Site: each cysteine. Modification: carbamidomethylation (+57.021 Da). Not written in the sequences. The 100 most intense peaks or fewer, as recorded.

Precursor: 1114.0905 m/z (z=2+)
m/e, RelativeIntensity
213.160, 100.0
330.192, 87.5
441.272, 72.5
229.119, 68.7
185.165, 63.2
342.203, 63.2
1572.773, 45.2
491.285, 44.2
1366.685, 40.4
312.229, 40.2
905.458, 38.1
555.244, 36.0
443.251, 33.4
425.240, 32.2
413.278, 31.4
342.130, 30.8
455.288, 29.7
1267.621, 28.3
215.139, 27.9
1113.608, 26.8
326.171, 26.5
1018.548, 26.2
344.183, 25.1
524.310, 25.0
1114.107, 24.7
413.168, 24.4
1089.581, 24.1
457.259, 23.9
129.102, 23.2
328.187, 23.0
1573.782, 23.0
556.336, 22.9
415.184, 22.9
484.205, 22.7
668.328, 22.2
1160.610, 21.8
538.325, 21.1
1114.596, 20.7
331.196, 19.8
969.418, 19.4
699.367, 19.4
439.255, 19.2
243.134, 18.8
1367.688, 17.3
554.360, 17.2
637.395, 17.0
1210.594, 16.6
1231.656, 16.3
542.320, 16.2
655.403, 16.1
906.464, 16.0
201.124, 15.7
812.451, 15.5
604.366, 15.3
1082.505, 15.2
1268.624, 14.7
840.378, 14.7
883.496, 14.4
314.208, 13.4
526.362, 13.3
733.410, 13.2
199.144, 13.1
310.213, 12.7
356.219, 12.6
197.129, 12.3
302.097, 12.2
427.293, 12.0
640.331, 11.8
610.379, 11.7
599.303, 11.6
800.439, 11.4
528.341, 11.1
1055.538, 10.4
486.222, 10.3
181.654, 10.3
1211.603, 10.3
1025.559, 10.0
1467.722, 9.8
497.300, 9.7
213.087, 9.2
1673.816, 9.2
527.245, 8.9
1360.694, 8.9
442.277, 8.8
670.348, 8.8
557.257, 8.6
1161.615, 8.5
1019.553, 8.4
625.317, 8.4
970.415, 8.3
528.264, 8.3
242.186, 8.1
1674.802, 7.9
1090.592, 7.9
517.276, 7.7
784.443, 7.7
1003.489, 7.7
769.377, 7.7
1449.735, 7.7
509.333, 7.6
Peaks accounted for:
ion	m/z
y5	491.285
y6	604.366
y7	733.410
y9	905.458
y10	1018.548
y11	1089.581
y12	1160.610
y13	1231.656
y14	1360.694
y16	1572.773
y17	1673.816
b2	213.160
b3	312.229
b4	441.272
b5	554.360
b6	655.403
b6-H2O	637.395
a2	185.165
a4	413.278
a5	526.362
internal GDE	302.097
internal ELT-H2O	326.171
internal VVE	328.187
internal PDE	342.130
internal VEL	342.203
internal ELT	344.183
internal PDEA	413.168
internal LGDE	415.184
internal VELT	443.251
internal PDEAA	484.205
internal PDEAAA	555.244
b4 13C	442.277
y9 13C	906.464
y10 13C	1019.553
y11 13C	1090.592
y12 13C	1161.615
y16 13C	1573.782
Sequence: LVVELTPDEAAALGDELKGVTS [high]
Theoretical neutral mass: 2226.1631 Da; Mass error: +1.5 ppm; Measured neutral mass: 2226.166 Da; Stretches of unproven order: L1-V2, P7-D8, G14-D15, K18-S22

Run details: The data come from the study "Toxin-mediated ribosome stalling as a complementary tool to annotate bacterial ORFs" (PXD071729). Species of origin: Mycobacterium tuberculosis H37Rv. For digestion, trypsin was used. Source instrument: Orbitrap Eclipse.